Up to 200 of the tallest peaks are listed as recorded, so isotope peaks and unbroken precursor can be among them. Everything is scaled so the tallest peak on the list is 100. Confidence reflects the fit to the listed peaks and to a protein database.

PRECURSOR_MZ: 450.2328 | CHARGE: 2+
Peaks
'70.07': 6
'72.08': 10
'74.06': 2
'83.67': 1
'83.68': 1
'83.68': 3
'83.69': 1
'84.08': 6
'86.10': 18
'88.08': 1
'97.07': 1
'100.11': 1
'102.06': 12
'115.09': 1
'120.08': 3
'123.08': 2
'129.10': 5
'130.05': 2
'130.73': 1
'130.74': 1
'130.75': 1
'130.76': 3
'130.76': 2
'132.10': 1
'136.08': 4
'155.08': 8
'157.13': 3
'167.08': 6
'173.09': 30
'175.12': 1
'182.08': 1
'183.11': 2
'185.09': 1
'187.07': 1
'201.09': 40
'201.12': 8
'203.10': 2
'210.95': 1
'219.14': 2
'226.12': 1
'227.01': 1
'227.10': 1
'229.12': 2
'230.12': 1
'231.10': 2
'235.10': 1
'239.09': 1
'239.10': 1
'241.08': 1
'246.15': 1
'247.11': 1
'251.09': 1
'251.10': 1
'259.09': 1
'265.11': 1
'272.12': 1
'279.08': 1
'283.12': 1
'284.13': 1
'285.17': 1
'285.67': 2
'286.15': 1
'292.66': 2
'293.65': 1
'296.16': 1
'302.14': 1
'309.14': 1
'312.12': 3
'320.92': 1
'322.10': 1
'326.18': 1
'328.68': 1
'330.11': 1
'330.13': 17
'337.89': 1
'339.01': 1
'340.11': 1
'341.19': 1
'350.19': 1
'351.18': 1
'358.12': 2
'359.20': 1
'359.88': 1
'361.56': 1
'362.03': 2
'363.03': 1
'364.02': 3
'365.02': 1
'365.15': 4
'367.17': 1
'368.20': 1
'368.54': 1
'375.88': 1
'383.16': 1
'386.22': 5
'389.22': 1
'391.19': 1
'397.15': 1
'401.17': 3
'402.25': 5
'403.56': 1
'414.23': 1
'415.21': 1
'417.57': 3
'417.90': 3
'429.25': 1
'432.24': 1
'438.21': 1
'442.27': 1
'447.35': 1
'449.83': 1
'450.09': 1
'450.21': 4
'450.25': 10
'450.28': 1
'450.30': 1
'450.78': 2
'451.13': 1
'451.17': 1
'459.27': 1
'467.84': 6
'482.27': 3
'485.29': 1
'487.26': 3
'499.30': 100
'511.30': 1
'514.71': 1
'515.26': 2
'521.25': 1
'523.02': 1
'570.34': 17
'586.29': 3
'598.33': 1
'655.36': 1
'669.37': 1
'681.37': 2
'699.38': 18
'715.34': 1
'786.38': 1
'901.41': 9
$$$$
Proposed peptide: AEEAPGGRL, probability 99%
Modified residues: none
Molecular formula: C37H62N12O14
Calculated monoisotopic mass: 898.4508 Da
Error: +0.2 ppm
Explained intensity: 60%
Bond coverage: 5 of 8
Protein: Solute carrier family 38 member 10 (SLC38A10, Q9HBR0)
Location: 406-414
Neutral mass: 898.451 Da
Order taken from the database: A1-E2, G6-R8
Fragment assignments: [(132.10, "y1"), (402.25, "y4"), (499.30, "y5"), (570.34, "y6"), (285.67, "y6^2"), (699.38, "y7"), (350.19, "y7^2"), (201.09, "b2"), (330.13, "b3"), (401.17, "b4"), (482.27, "y5-17"), (681.37, "y7-18"), (341.19, "y7-18^2"), (312.12, "b3-18"), (383.16, "b4-18"), (173.09, "a2"), (302.14, "a3"), (155.08, "internal PG"), (226.12, "internal APG"), (231.10, "internal EE-28"), (241.08, "internal EE-18"), (259.09, "internal EE"), (368.20, "internal PGGR"), (70.07, "Imm-P"), (86.10, "Imm-L/I"), (102.06, "Imm-E")]

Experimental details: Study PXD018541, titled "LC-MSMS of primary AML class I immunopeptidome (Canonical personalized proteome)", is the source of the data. This one is from Homo sapiens. Sample details: material: xenograft tumor from NSG mouse; clinical group: acute myeloid leukemia; extract: MHC class I peptides. These are peptides measured without any protease digest. The experiment used Q Exactive HF as its mass spectrometer.